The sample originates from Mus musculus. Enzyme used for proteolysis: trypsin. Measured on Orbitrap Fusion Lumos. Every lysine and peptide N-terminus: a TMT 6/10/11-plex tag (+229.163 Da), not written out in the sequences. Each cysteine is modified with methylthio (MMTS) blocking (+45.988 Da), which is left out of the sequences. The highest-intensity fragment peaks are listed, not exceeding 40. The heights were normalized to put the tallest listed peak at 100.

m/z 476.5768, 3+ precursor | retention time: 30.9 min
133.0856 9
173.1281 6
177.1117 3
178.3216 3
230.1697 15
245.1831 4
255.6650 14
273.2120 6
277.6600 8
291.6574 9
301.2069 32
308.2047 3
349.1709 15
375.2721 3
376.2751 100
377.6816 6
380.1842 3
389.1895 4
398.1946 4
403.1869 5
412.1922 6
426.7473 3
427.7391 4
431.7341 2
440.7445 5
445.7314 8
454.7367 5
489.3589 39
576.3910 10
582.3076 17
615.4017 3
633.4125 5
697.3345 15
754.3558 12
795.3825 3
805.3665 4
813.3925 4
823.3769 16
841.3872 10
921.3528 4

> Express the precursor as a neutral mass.
1426.709 Da, obtained as 3 × (m/z − 1.00728).

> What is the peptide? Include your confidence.
APS(ph)DDGSLK 99%

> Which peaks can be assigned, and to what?
376.2751  y1
489.3589  y2
245.1831  y2^2+
576.3910  y3
633.4125  y4
301.2069  b1
615.4017  y4-18
308.2047  y4-18^2+
582.3076  b4-98
697.3345  b5-98
754.3558  b6-98
841.3872  b7-98
921.3528  b7-18
273.2120  a1
230.1697  intact tag

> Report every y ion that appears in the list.
y1, y2, y3 and y4.

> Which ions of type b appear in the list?
b1.